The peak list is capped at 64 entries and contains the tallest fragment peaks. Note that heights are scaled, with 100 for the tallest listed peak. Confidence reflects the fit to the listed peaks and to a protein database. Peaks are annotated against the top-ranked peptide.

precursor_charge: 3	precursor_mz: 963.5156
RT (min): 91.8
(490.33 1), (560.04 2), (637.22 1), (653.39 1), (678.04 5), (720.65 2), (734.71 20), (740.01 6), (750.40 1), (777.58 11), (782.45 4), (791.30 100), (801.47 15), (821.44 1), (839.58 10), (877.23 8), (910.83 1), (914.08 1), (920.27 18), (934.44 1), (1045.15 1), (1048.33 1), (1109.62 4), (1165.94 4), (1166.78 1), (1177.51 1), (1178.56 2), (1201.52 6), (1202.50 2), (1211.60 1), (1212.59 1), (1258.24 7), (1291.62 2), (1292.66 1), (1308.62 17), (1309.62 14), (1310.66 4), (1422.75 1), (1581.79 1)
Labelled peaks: 678.04 = b10^2+; 734.71 = b11^2+; 740.01 = b18^3+; 777.58 = b19^3+; 791.30 = b12^2+; 801.47 = y7; 839.58 = b13^2+; 920.27 = b23^3+; 1165.94 = b19^2+; 1291.62 = y12-17; 1292.66 = y12-17 isotope; 1308.62 = y12; 1309.62 = y12 isotope
Hits: {"(tmt)-SGNTFRPEVHLLPPPSEELALNEL": "good, 90%"}
Mods: a TMT 6/10/11-plex tag on the N-terminus | Calculated mass: 2887.5283 Da | Cleavages seen: 8 of 23 | Cleavage: one end was not made by the enzyme

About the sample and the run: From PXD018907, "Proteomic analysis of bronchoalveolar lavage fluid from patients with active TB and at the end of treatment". Source organism: Homo sapiens. Sample conditions: material: bronchoalveolar lavage fluid supernatant; mixed groups: active TB pretreatment and end of treatment in one TMT set; extract: albumin and IgG depleted, C18 StageTip fractionated peptides; fraction: fraction 3. Proteins were subjected to digestion with trypsin. The peptide ions were fragmented by CID; the mass spectrometer was Orbitrap Fusion Lumos. Low-resolution MS/MS; allow 0.5 m/z on fragment masses.